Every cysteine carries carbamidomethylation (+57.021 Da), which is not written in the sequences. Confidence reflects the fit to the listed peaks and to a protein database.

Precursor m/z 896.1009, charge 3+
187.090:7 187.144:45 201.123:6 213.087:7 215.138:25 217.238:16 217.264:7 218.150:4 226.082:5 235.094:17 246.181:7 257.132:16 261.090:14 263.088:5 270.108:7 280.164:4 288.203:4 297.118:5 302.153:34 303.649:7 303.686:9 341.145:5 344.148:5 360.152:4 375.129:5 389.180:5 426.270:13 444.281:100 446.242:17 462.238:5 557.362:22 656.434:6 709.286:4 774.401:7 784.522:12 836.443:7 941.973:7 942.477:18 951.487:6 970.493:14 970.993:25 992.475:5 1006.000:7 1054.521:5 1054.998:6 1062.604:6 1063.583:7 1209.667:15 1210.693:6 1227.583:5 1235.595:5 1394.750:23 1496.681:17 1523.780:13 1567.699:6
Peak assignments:
y2: 246.181
y4: 444.281
y5: 557.362
y6: 656.434
y7: 784.522
y9: 1062.604
y10: 1209.667
y12: 1394.750
y13: 1523.780
y16^2+: 941.973
y17^2+: 970.493
y18^2+: 1006.000
b3: 302.153
y4-18: 426.270
y19-17^2+: 1054.521
int TV: 201.123
int PD: 213.087
int MM-28: 235.094
int ME: 261.090
int MM: 263.088
int GPD: 270.108
int AGPD: 341.145
int PDF: 360.152
int MEN: 375.129
y17^2+ M+1: 970.993
Potential peptides:
* GIMMENAGPDFEGQFYDKVLPTVK [99%]
PTMs: none
Calculated monoisotopic mass: 2685.2819 Da
Precursor mass error: -0.4 ppm
Explained intensity: 57%
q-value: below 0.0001
From protein: Isoleucine--tRNA ligase (ileS, Q8DVD3)
Protein positions: 354-377
Organism: Streptococcus mutans
Neutral mass: 2685.281 Da

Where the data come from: The sample material stems from Streptococcus mutans serotype C. The sample: material: cytoplasmic membrane; medium: Terleckyj defined medium; genotype: wild type. Digestion protease: trypsin. Spectrometer: Q Exactive HF.